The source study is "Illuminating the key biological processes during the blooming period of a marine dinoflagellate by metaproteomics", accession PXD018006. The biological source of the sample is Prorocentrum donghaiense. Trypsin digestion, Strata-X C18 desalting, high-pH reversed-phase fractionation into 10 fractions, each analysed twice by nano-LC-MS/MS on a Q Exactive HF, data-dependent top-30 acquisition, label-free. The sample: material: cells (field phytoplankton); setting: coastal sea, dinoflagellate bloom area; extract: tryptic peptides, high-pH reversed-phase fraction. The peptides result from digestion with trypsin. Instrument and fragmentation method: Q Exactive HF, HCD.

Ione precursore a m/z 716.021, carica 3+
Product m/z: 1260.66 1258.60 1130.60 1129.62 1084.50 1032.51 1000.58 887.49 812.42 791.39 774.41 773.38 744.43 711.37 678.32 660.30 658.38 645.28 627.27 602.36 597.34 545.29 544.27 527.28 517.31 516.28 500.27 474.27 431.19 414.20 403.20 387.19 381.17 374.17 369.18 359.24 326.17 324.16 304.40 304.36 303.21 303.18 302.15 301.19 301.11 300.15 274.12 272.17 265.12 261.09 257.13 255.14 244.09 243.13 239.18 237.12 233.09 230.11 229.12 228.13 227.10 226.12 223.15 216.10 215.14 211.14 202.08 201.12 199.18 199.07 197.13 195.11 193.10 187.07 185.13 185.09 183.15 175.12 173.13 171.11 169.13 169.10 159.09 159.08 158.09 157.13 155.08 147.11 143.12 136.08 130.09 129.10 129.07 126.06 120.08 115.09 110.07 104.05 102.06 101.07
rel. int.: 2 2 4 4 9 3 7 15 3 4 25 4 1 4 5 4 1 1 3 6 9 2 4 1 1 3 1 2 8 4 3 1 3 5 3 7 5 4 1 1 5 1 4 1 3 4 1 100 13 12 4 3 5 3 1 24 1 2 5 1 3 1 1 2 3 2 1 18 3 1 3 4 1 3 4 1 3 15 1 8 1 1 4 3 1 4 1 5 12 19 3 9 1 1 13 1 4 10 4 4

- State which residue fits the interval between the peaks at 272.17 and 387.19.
  Measured gap 115.02 versus residue mass 115.03: a match to aspartate (D).

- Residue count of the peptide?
  Its length is 20 residues.

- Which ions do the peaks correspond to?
  y1 = 175.12, y2 = 272.17, y3 = 387.19, y5 = 597.34, y6 = 711.37, y7 = 812.42, y9 = 1032.51, y11 = 1258.60, b2 = 265.12, b7 = 678.32, b8 = 791.39, y1-17 = 158.09, y2-17 = 255.14, b7-18 = 660.30, b8-18 = 773.38, a2 = 237.12, int. IGG = 228.13, int. GGE = 244.09, int. GEL = 300.15, int. GGGE = 301.11, int. PPE = 324.16, int. PLD = 326.17, int. PPEG = 381.17, int. PPEGYT = 645.28, imm E = 102.06, imm Y = 136.08

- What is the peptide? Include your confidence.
  TYIGGGELPPEGYTNPLDPR
Match probability: 0.99